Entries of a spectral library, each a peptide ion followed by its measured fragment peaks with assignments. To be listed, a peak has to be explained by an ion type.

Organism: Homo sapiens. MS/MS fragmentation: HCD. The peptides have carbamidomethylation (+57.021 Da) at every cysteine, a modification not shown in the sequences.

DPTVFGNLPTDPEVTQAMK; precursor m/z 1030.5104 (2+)
[120.0831,65] "immonium F"
[129.1041,92] "y1-H2O"
[130.0884,49] "y1-NH3"
[147.1151,83] "y1"
[173.1306,16] "TV-CO internal"
[181.0997,65] "PT-H2O internal"
[185.0947,50] "a2"
[195.0791,59] "b2-H2O"
[199.1107,63] "PT internal"
[201.1263,20] "TV internal"
[213.0896,101] "b2"
[227.1052,31] "PE internal"
[230.1168,17] "TQ internal"
[278.1562,60] "y2"
[280.1692,71] "PTV-H2O internal"
[296.1279,545] "b3-H2O"
[298.1799,67] "PTV internal"
[301.1560,26] "TQA internal"
[314.1391,316] "b3"
[319.1445,100] "FGN internal"
[326.1751,26] "PEV internal"
[349.1954,54] "y3"
[385.2114,55] "a4"
[395.1973,426] "b4-H2O"
[413.2080,169] "b4"
[427.2229,16] "LPTD internal"
[432.2295,68] "FGNL internal"
[477.2531,22] "y4"
[532.2838,22] "a5"
[542.2660,29] "b5-H2O"
[555.2830,16] "PEVTQ internal"
[560.2789,163] "b5"
[578.3043,200] "y5"
[599.2902,51] "b6-H2O"
[617.3027,77] "b6"
[626.3198,59] "PEVTQA internal"
[639.3024,26] "PTDPEV internal"
[677.3737,88] "y6"
[713.3368,24] "b7-H2O"
[714.3184,82] "b7-NH3"
[731.3443,128] "b7"
[816.4407,21] "a8"
[826.4218,44] "b8-H2O"
[844.4316,326] "b8"
[903.4724,728] "y8"
[1018.5063,61] "y9"
[1119.5560,27] "y10"
[1198.5818,66] "y11-H2O"
[1216.6042,1000] "y11"
[1329.6815,130] "y12"
[1383.6687,19] "b13"
[1443.7329,71] "y13"
[1483.7261,20] "y14-NH3"
[1647.8226,174] "y15"
Certainty: 99%

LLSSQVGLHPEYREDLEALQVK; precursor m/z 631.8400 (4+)
[110.0713,120] "immonium H"
[129.1021,153] "y1-H2O"
[130.0861,95] "y1-NH3"
[136.0754,219] "immonium Y"
[147.0760,37] "SS-CO internal"
[147.1124,176] "y1"
[173.1281,52] "LS-CO internal"
[175.0710,38] "SS internal"
[183.1122,34] "LS-H2O internal"
[199.1800,1000] "a2"
[200.1394,38] "QV-CO internal"
[201.1229,73] "LS internal"
[216.0972,91] "SQ internal"
[227.1748,327] "b2"
[228.1334,38] "QV internal"
[246.1805,138] "y2"
[285.1187,81] "SSQ-H2O internal"
[303.1289,139] "SSQ internal"
[308.1706,62] "GLH internal"
[314.2071,38] "b3"
[356.2283,38] "y3-H2O"
[357.2123,46] "y3-NH3"
[374.2421,43] "y3"
[402.1971,60] "SSQV internal"
[558.3585,50] "y5"
[576.3014,52] "y14+++"
[666.0202,115] "y17+++"
[666.3538,154] "y17+++ isotope"
[682.3641,182] "y11++"
[708.7047,44] "y18+++"
[737.7170,115] "y19+++"
[766.7275,457] "y20+++"
[795.4105,576] "y13++"
[800.4870,78] "y7"
[804.4272,96] "y21+++"
[854.9374,32] "y14-H2O++"
[855.4330,49] "y14-NH3++"
[863.9388,327] "y14++"
[920.4808,88] "y15++"
[940.4780,51] "y16-NH3++"
[948.9918,522] "y16++"
[998.5274,204] "y17++"
[1062.5540,37] "y18++"
[1589.8164,40] "y13"
Certainty: 99%

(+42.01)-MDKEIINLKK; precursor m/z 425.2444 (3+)
[129.1026,836] "y1-H2O"
[130.0868,158] "y1-NH3"
[146.0638,492] "a1"
[147.1133,328] "y1"
[174.0589,278] "b1"
[199.1810,98] "II-CO internal"
[200.1396,109] "IN-CO internal"
[209.0930,21] "b3++"
[227.1757,26] "II internal"
[228.1355,178] "IN internal"
[242.1871,111] "LK internal"
[244.1297,194] "DK internal"
[257.1970,57] "y2-H2O"
[258.1811,26] "y2-NH3"
[275.2086,206] "y2"
[341.2166,27] "IIN internal"
[355.1608,43] "DKE-H2O internal"
[356.2276,31] "NLK internal"
[371.2293,36] "KEI internal"
[373.1719,137] "DKE internal"
[388.2937,196] "y3"
[417.1822,76] "b3"
[484.3196,25] "y8-H2O++"
[485.3105,325] "y4-NH3"
[486.2556,165] "DKEI internal"
[502.3358,1000] "y4"
[528.2139,193] "b4-H2O"
[546.2236,466] "b4"
[550.8396,82] "y9++"
[598.3958,72] "y5-NH3"
[615.4190,251] "y5"
[631.3098,67] "a5"
[637.3649,547] "precursor++"
[641.3021,30] "b5-H2O"
[659.3074,776] "b5"
[728.5050,102] "y6"
[772.3927,39] "b6"
[857.5446,111] "y7"
Certainty: 99%

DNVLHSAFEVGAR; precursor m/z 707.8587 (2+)
[110.0718,618] "immonium H"
[120.0814,60] "immonium F"
[158.0934,34] "y1-NH3"
[175.1192,160] "y1"
[186.1234,55] "NV-CO internal"
[214.1201,23] "NV internal"
[225.0991,43] "HS internal"
[230.0777,116] "b2"
[246.1561,41] "y2"
[251.1497,55] "LH internal"
[286.1503,49] "y3-NH3"
[303.1760,98] "y3"
[329.1456,61] "b3"
[385.2202,41] "y4-NH3"
[402.2462,282] "y4"
[478.2446,213] "y9-H2O++"
[487.2465,491] "y9++"
[531.2899,112] "y5"
[543.7870,50] "y10++"
[650.3383,64] "y12++"
[666.3249,63] "b6"
[678.3594,315] "y6"
[749.3974,419] "y7"
[836.4274,1000] "y8"
[955.4650,41] "y9-H2O"
[973.4880,702] "y9"
[996.4362,63] "b9-NH3"
[1086.5698,255] "y10"
Certainty: 99%